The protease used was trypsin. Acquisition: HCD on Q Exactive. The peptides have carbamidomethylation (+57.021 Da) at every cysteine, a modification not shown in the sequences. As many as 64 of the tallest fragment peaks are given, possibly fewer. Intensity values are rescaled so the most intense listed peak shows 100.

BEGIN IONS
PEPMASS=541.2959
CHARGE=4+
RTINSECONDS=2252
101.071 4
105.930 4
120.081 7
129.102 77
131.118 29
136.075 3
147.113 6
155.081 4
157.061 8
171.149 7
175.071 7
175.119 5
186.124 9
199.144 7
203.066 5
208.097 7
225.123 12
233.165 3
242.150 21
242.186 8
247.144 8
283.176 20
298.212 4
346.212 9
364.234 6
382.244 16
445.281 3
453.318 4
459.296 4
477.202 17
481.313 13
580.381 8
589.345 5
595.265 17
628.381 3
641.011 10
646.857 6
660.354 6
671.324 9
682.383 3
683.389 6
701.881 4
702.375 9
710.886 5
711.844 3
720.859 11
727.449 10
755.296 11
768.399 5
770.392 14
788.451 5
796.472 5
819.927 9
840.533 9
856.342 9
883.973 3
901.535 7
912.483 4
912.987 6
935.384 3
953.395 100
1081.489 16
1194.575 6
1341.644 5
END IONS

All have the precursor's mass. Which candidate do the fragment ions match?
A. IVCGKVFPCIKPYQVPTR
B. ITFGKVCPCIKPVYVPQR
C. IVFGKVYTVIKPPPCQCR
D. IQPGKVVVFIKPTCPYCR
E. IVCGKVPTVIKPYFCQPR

Selected: D, IQPGKVVVFIKPTCPYCR.

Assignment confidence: 99%
Ion assignments: y1+ at 175.119 | y4+ at 595.265 | y5+ at 755.296 | y6+ at 856.342 | y7+ at 953.395 | y7++ at 477.202 | y8+ at 1081.489 | y9+ at 1194.575 | y10+ at 1341.644 | y10++ at 671.324 | y11++ at 720.859 | y12++ at 770.392 | y13++ at 819.927 | y14++ at 883.973 | y15++ at 912.483 | y16+++ at 641.011 | b2+ at 242.150 | y7-H2O+ at 935.384 | b2-NH3+ at 225.123 | internal PG at 155.081 | internal VV-CO at 171.149 | internal GK at 186.124 | internal VV at 199.144 | internal IK at 242.186 | internal VF at 247.144 | internal PGK at 283.176 | internal VVV at 298.212 | internal VVF at 346.212 | internal PGKV at 382.244 | internal VVVF at 445.281 | internal VVFI at 459.296 | internal PGKVV at 481.313 | internal PGKVVV at 580.381 | imm Q at 101.071 | imm F at 120.081 | imm Y at 136.075 | y15++ 13C at 912.987